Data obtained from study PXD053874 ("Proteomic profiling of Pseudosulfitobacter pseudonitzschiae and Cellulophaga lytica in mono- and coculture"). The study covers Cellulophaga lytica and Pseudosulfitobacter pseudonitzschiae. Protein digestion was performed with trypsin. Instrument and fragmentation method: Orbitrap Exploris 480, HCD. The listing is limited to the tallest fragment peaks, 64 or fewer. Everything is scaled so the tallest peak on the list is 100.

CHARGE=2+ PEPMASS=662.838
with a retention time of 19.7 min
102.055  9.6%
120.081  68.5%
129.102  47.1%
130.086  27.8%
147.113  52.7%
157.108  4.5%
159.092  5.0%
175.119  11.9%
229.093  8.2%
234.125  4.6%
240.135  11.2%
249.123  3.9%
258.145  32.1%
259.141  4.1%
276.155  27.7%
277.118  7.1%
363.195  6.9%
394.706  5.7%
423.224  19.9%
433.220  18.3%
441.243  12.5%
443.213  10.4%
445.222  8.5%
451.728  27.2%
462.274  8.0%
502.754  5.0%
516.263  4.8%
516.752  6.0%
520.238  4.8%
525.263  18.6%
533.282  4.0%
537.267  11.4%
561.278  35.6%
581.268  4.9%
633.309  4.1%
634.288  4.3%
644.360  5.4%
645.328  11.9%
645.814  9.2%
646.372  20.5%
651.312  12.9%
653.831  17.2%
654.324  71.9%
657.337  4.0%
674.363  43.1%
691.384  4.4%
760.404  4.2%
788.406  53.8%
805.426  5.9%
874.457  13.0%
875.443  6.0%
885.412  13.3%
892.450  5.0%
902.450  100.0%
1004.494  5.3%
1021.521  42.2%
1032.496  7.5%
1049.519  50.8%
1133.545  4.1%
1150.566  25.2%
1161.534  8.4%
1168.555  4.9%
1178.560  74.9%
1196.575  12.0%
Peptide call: RFEQINNFEK (confident)
Formula: C59H89N17O18; Calculated monoisotopic mass: 1323.6571 Da; Explained intensity: 85%; Backbone bonds with an ion: 8 of 9; Protein's organism: Cellulophaga lytica; Precursor neutral mass: 1323.661 Da; Residues whose order the peaks leave open: F2-E3
Fragment assignments:
102.055  9.6% [immonium E]
120.081  68.5% [immonium F]
129.102  47.1% [y1-H2O+]
130.086  27.8% [y1-NH3+]
147.113  52.7% [y1+]
157.108  4.5% [n/a]
159.092  5.0% [n/a]
175.119  11.9% [n/a]
229.093  8.2% [int NN]
234.125  4.6% [n/a]
240.135  11.2% [n/a]
249.123  3.9% [int FE-CO]
258.145  32.1% [y2-H2O+]
259.141  4.1% [n/a]
276.155  27.7% [y2+]
277.118  7.1% [int FE]
363.195  6.9% [n/a]
394.706  5.7% [b6++]
423.224  19.9% [y3+]
433.220  18.3% [b3+]
441.243  12.5% [n/a]
443.213  10.4% [b7-NH3++]
445.222  8.5% [n/a]
451.728  27.2% [b7++]
462.274  8.0% [n/a]
502.754  5.0% [n/a]
516.263  4.8% [n/a]
516.752  6.0% [b8-NH3++]
520.238  4.8% [y4-NH3+]
525.263  18.6% [b8++]
533.282  4.0% [a4+]
537.267  11.4% [y4+]
561.278  35.6% [b4+]
581.268  4.9% [b9-NH3++]
633.309  4.1% [n/a]
634.288  4.3% [y5-NH3+]
644.360  5.4% [n/a]
645.328  11.9% [n/a]
645.814  9.2% [n/a]
646.372  20.5% [a5+]
651.312  12.9% [y5+]
653.831  17.2% [parent-H2O++]
654.324  71.9% [parent-NH3++]
657.337  4.0% [b5-NH3+]
674.363  43.1% [b5+]
691.384  4.4% [n/a]
760.404  4.2% [n/a]
788.406  53.8% [b6+]
805.426  5.9% [n/a]
874.457  13.0% [a7+]
875.443  6.0% [n/a]
885.412  13.3% [n/a]
892.450  5.0% [y7+]
902.450  100.0% [b7+]
1004.494  5.3% [n/a]
1021.521  42.2% [a8+]
1032.496  7.5% [b8-NH3+]
1049.519  50.8% [b8+]
1133.545  4.1% [n/a]
1150.566  25.2% [a9+]
1161.534  8.4% [b9-NH3+]
1168.555  4.9% [y9+]
1178.560  74.9% [b9+]
1196.575  12.0% [n/a]